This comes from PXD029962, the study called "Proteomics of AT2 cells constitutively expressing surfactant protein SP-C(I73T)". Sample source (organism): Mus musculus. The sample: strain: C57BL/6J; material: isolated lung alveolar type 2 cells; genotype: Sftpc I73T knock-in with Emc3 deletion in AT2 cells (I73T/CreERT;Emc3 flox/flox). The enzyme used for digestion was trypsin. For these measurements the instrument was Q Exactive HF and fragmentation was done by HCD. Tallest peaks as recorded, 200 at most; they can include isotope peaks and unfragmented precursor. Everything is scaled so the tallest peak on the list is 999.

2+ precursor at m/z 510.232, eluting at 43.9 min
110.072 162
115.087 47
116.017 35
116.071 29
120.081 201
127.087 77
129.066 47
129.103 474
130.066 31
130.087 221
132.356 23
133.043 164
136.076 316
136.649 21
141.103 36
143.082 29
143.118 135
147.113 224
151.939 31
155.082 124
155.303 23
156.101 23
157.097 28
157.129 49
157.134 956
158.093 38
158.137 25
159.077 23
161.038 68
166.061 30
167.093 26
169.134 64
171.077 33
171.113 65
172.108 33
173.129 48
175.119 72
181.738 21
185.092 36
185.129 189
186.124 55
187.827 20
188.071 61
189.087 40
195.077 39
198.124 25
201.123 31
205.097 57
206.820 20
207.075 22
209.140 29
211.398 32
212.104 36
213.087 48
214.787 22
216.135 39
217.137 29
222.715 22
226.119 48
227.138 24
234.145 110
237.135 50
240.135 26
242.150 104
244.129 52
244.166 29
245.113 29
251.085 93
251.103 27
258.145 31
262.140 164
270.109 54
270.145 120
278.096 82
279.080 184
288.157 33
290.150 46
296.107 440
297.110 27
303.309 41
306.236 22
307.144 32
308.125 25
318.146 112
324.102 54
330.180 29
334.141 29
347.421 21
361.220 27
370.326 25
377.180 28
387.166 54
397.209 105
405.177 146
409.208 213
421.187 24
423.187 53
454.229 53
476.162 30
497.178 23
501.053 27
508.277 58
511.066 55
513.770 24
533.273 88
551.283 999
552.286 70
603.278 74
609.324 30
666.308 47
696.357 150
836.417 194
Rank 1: C[Carbamidomethyl]YSTVFDK (99%)
Monoisotopic mass: 1018.4430 Da | Backbone bonds with an ion: 6 of 7 | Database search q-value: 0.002 | Source protein: Albumin (ALB, P02769) | Location: 392-399 | Neutral mass: 1018.449 Da | Peptide ends: one end was not made by the enzyme
Peak annotations:
129.103,y1-H2O
296.107,a2
136.076,immonium Y
147.113,y1
130.087,y1-NH3
409.208,y3
120.081,immonium F
262.140,y2
133.043,a1
696.357,y6
270.145,int. STV-H2O
508.277,y4
324.102,b2
244.129,y2-H2O
288.157,int. STV
609.324,y5
245.113,y2-NH3
297.110,a2 isotope